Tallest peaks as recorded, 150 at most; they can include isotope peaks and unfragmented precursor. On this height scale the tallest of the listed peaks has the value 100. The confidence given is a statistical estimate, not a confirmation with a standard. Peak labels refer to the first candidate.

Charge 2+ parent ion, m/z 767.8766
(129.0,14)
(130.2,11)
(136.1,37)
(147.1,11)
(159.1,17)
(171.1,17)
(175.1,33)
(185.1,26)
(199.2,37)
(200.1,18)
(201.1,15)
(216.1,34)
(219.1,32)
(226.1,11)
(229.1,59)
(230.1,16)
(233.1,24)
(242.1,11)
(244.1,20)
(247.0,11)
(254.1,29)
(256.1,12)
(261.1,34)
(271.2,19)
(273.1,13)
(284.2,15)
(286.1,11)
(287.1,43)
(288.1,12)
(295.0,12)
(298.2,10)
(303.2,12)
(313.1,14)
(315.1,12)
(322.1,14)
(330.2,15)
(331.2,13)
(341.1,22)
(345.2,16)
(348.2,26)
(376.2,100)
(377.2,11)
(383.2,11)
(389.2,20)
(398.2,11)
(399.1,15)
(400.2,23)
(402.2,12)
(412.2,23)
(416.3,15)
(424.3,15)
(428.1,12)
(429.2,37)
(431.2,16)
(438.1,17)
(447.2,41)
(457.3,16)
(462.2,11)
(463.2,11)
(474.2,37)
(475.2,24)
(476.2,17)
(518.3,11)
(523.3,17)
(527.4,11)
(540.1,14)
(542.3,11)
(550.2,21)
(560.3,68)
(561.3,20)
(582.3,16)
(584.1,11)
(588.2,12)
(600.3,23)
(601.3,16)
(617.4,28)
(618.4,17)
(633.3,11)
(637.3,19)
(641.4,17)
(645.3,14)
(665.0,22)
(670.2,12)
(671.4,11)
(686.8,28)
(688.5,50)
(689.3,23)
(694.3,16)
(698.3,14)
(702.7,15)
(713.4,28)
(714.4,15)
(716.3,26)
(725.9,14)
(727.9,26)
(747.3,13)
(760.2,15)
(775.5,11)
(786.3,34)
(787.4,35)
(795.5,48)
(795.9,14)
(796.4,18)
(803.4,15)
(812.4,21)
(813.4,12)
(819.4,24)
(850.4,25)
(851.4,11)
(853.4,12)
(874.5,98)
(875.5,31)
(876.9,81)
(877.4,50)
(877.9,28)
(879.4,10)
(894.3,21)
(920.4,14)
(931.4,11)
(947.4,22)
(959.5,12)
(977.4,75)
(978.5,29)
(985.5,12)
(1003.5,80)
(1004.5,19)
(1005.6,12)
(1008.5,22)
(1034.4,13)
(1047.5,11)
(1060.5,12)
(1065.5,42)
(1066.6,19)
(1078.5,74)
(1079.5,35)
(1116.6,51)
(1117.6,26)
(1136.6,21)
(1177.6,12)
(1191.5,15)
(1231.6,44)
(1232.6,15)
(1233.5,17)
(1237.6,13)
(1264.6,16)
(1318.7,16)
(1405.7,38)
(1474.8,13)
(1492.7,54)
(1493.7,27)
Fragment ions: y1 +R = 175.1, y3 +LT = 389.2, y4 +E = 518.3, y5 +V = 617.4, y7 +SD = 819.4, y8 +T = 920.4, y9 +G = 977.4, y10 +T = 1078.5, y11 +W = 1264.6, b3 +VGN = 271.2, b4 +W = 457.3, b7 +TGT = 716.3, b8 +S = 803.4, b3-17 = 254.1, b7-18 = 698.3, a2 = 129.0, a4 = 429.2, Imm-W = 159.1, y9 isotope = 978.5, y10 isotope = 1079.5
Candidate: VGNWTGTSDVELTR (prob. 0.90)
Calculated monoisotopic mass: 1533.7423 Da; Error: -2.4 ppm; Explained intensity: 16%; Bond coverage: 10 of 13; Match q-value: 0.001; Source protein: Membrane attack complex component/perforin/complement C9 (Tery_0815, Q117U3)

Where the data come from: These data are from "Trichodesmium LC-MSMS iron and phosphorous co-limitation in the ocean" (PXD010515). Organism: Trichodesmium erythraeum IMS101. Sample conditions: strain: IMS101. The sample was digested using trypsin. Spectra from Orbitrap Fusion. Fragment tolerance: 0.5 m/z.